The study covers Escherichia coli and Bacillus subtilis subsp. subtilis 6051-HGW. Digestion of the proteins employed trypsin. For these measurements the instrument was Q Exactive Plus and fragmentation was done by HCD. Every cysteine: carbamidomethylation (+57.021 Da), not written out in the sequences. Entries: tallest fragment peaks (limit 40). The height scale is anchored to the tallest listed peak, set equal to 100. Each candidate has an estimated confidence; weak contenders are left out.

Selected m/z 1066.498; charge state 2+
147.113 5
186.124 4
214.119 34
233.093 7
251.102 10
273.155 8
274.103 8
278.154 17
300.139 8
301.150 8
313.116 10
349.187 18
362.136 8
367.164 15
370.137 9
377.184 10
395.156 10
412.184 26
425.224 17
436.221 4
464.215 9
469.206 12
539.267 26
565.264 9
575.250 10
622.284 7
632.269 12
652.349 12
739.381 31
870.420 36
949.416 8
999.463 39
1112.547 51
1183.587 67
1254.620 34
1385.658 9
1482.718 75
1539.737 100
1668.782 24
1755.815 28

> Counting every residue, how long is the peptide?
20 residues.

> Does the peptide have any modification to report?
No, there is none to report.

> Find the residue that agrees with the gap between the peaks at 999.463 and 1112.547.
Gap: 113.084 | Match: leucine or isoleucine (L/I) | Residue mass: 113.084

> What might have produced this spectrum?
GGVYSEGPMAALEMSLNFMK, firm

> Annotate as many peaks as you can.
147.113: y1 +K | 278.154: y2 +M | 425.224: y3 +F | 539.267: y4 +N | 652.349: y5 +L | 739.381: y6 +S | 870.420: y7 +M | 999.463: y8 +E | 1112.547: y9 +L | 1183.587: y10 +A | 1254.620: y11 +A | 1385.658: y12 +M | 1482.718: y13 +P | 1539.737: y14 +G | 1668.782: y15 +E | 1755.815: y16 +S | 214.119: b3 +GGV | 377.184: b4 +Y | 464.215: b5 +S | 949.416: b10 | 575.250: b6-18 | 632.269: b7-18 | 186.124: a3 | 349.187: a4 | 436.221: a5 | 233.093: int. YS-18 | 251.102: int. YS | 274.103: int. SEG | 300.139: int. PMA

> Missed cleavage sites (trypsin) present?
The peptide contains none.

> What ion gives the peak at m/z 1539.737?
mz=1539.737; ion=y14; description=the last 14 residues (GPMAALEMSLNFMK), charge 1+

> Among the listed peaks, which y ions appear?
y1, y2, y3, y4, y5, y6, y7, y8, y9, y10, y11, y12, y13, y14, y15 and y16.

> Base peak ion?
What appears at m/z 1539.737 is y14, namely the last 14 residues (GPMAALEMSLNFMK), charge 1+.